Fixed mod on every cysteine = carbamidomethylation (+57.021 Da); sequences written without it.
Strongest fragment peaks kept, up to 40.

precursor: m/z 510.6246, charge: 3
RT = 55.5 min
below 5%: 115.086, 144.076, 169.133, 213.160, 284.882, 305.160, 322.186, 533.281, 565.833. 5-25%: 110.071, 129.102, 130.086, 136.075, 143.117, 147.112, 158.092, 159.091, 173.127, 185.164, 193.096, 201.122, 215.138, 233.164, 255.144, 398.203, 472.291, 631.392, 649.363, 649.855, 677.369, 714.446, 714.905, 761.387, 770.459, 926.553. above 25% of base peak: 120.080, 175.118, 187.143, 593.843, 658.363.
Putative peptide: TLEGWGVRPLVFR
Probability correct: 0.99
PTMs: none; Mass error: +0.4 ppm; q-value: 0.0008; Protein match: Peptidase S49 domain-containing protein (PHATRDRAFT_12241, B7FXW8); Position in protein: 62-74; Protein's organism: Phaeodactylum tricornutum; Precursor neutral mass: 1528.852 Da
Labelled peaks: y1 at 175.12 | y2 at 322.19 | y5 at 631.39 | y8++ at 472.29 | y10++ at 593.84 | y11++ at 658.36 | y12++ at 714.91 | b2 at 215.14 | y1-NH3 at 158.09 | y2-NH3 at 305.16 | y6-NH3 at 770.46 | y8-NH3 at 926.55 | y11-H2O++ at 649.36 | y11-NH3++ at 649.86 | a2 at 187.14 | int. LV-CO at 185.16 | int. LV at 213.16 | immonium F at 120.08 | immonium W at 159.09

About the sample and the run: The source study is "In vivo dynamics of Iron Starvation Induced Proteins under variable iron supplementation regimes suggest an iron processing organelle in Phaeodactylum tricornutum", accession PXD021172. In terms of species, the sample is from Phaeodactylum tricornutum. Sample conditions: material: cells. Peptides were generated by digestion with trypsin. Instrument for these spectra: Q Exactive Plus.